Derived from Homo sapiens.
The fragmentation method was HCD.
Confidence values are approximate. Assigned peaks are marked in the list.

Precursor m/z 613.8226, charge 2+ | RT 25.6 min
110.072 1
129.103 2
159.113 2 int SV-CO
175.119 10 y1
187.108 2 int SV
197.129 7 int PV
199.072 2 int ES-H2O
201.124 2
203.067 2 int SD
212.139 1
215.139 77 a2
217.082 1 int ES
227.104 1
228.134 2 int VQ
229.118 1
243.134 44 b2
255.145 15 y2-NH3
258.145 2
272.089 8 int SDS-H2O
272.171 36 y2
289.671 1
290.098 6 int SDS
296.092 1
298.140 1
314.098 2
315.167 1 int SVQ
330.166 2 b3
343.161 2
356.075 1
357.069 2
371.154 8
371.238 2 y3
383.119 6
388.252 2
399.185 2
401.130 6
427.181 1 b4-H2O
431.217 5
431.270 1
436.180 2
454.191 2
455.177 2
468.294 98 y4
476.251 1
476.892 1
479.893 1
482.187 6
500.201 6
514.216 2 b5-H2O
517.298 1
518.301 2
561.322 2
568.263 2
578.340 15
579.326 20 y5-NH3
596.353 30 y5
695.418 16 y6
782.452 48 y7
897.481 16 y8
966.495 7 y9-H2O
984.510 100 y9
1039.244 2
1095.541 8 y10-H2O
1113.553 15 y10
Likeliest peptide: IESDSVQPVPR
P(correct): 0.99
Close rivals: nothing close
Modified residues: none | Mass error: +0.3 ppm | Share of listed intensity explained: 86% | Backbone bonds with an ion: 10 of 10 | Protein match: Beta-Ala-His dipeptidase (CNDP1, Q96KN2) | Residues: 59-69 | Species: Homo sapiens | Precursor neutral mass: 1225.631 Da